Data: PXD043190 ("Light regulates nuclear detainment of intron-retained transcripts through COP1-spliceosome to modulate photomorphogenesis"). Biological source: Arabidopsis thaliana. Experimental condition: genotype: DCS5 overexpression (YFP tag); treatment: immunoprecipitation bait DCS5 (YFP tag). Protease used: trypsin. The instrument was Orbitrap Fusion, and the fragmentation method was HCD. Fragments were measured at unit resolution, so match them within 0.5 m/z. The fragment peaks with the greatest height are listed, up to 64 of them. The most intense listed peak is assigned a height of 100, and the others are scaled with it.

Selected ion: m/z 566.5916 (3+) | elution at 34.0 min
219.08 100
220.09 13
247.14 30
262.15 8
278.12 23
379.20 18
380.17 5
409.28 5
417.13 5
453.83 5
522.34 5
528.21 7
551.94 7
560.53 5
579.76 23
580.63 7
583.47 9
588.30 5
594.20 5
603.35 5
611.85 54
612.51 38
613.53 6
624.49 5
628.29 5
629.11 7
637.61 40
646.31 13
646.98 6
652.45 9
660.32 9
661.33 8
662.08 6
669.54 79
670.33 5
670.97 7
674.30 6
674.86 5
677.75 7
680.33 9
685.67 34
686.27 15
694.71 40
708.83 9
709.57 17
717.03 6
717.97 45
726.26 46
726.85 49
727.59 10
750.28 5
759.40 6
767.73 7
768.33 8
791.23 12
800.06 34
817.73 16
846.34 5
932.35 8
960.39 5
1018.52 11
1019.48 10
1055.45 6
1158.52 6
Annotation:
278.12	y2 +MK
379.20	y3 +T
680.33	y6 +STI
409.28	y7(2+) +H
1018.52	y9 +SN
583.47	y10(2+) +M(ox)
611.85	y11(2+) +G
669.54	y12(2+) +N(deam)
726.26	y13(2+) +N
800.06	y14(2+) +F
247.14	b2 +VF
750.28	b7-NH3
219.08	a2
660.32	b12(2+) or y12-H2O(2+)
380.17	y3 isotope
ID: VFNN(deam)GM(ox)SNHSTITMK, medium; alternatively VFNNGM(ox)SN(deam)HSTITMK, very low
The doubt is over which residue is modified.